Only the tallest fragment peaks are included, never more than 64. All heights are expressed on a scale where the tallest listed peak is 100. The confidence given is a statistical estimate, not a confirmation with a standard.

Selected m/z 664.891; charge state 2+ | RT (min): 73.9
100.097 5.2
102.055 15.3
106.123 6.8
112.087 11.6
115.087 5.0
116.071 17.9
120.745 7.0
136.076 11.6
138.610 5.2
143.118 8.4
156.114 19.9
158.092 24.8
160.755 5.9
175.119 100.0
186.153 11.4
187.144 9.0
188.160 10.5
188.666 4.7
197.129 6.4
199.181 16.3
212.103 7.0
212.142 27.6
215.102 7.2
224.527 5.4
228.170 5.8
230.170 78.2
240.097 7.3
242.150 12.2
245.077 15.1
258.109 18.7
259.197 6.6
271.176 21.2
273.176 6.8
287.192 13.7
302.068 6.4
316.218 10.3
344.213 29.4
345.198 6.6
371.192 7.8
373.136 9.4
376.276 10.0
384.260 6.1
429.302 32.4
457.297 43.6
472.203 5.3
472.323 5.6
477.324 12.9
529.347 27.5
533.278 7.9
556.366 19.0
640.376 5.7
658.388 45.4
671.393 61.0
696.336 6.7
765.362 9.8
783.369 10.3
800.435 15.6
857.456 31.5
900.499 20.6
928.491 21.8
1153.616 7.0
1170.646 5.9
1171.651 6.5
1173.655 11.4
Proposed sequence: [TMT6plex]-GGIVDEGALLR
Match confidence: very high, 99%
Competing matches: none close
Modifications: a TMT 6/10/11-plex tag on the N-terminus
Chemical formula: C55[13C]4H102N15[15N]O18
Bonds covered: 9 of 10
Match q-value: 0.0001
Taxon: Homo sapiens
Annotation: 102.06 [imm(E)]; 112.09 [imm(R-NH3)]; 158.09 [y1-NH3+]; 175.12 [y1+]; 215.10 [internal VD]; 230.17 [intact tag]; 240.10 [internal EGA-H2O]; 242.15 [internal GAL]; 245.08 [internal DE]; 258.11 [internal EGA]; 259.20 [a1+]; 271.18 [y2-NH3+]; 287.19 [b1+]; 316.22 [a2+]; 344.21 [b2+]; 371.19 [internal EGAL]; 373.14 [internal DEGA]; 384.26 [y3-NH3+]; 429.30 [a3+]; 457.30 [b3+]; 472.32 [y4+]; 529.35 [y5+]; 556.37 [b4+]; 640.38 [y6-H2O+]; 658.39 [y6+]; 671.39 [b5+]; 800.44 [b6+]; 857.46 [b7+]; 900.50 [a8+]; 928.49 [b8+]

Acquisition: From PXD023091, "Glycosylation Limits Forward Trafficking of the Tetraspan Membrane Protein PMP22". Organism: Homo sapiens. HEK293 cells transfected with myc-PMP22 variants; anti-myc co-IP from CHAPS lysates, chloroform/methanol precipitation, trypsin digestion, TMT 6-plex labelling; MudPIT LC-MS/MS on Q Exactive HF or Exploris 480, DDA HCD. Recorded for this sample: strain: HEK293; material: cell lysate; treatment: anti-myc co-immunoprecipitation (PMP22 bait); extract: anti-myc immunoprecipitate; method: TMT 6-plex, MudPIT LC-MS/MS. The protease used was trypsin. Fragmentation = HCD.